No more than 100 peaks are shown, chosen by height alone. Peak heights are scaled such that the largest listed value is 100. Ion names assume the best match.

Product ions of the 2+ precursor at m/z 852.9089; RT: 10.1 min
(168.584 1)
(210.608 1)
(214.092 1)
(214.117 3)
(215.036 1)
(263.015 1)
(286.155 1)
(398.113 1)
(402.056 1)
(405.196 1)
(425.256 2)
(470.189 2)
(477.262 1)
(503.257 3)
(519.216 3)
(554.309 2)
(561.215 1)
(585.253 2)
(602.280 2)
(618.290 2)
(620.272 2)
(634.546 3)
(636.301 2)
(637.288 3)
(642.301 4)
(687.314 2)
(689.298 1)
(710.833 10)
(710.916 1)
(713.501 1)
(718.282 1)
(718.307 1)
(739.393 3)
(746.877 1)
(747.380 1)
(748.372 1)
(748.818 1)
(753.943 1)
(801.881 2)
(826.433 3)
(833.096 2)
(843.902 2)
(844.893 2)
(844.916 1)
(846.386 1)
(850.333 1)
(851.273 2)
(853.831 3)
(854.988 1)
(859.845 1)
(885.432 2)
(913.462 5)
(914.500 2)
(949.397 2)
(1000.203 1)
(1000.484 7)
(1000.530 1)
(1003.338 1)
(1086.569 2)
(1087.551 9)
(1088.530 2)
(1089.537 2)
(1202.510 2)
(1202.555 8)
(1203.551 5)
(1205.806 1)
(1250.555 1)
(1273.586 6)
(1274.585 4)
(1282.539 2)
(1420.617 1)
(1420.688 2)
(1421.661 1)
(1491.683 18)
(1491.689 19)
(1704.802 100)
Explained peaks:
214.117 → b2
425.256 → y3
503.257 → b5
618.290 → b6
637.288 → y11^2
687.314 → b7-18
710.833 → y12^2
739.393 → y5
826.433 → y6
843.902 → prec-18^2
913.462 → y7
1000.484 → y8
1202.555 → y10
1203.551 → y10 iso1
1273.586 → y11
1274.585 → y11 iso1
1420.688 → y12
1491.689 → y13
1704.802 → prec
Suggested sequence: [+57.0215]-GVAFADSSSSWQLHR
ID confidence: 0.70

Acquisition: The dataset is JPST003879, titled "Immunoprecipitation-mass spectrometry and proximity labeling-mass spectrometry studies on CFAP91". Source species: Mus musculus. The sample: method: nanoLC-MS/MS, timsTOF Pro. Proteins were cut into peptides with trypsin.